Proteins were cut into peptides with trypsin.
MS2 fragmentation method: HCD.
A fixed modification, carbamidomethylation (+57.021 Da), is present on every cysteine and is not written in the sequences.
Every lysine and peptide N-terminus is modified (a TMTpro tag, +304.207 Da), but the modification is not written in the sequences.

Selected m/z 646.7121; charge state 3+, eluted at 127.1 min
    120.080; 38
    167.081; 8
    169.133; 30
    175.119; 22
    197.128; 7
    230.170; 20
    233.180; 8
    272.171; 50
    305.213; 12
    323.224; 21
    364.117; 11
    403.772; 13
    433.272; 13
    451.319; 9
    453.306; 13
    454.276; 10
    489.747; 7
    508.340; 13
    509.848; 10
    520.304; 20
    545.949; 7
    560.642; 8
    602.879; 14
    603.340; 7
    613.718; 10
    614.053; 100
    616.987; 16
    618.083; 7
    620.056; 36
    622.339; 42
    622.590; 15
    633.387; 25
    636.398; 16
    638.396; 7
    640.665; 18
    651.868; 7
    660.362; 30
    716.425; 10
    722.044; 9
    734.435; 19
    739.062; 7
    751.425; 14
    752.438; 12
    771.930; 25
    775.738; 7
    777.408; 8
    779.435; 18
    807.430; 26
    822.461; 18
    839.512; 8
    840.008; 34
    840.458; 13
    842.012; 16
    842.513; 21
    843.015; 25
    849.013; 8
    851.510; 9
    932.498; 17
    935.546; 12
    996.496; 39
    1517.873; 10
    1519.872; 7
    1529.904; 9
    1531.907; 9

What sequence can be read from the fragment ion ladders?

The neutral mass of the precursor (m/z 646.7121, 3+) is 1937.114 Da.

y-ion series, C-terminus onward, starting at 19.018 (water plus a proton):
y1 451.319: +432.301 = K(+304.21)
y2 508.340: +57.021 = G
y3 636.398: +128.058 = Q
y4 751.425: +115.027 = D
y5 822.461: +71.036 = A
y6 935.546: +113.085 = L/I
Subtracting the last y ion from MH+: 1002.58 = a stretch of undetermined residues

These singly charged ions give only part of the sequence: (1002.58 Da)LADQGK. Any L could be I.

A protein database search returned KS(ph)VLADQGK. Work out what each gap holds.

- (tmtpro)-K(tmtpro)S(ph)V: calculated 1002.576, observed 1002.58
The peptide's calculated mass is 1937.117 Da.

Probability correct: 0.99
Peak identities:
m/z 305.213: whole tag
m/z 403.772: b2-H3PO4²⁺
m/z 451.319: y1
m/z 453.306: b3-H3PO4²⁺
m/z 508.340: y2
m/z 509.848: b4-H3PO4²⁺
m/z 602.879: b6-H3PO4²⁺
m/z 614.053: precursor-H3PO4³⁺
m/z 636.398: y3
m/z 651.868: b6²⁺
m/z 751.425: y4
m/z 822.461: y5
m/z 935.546: y6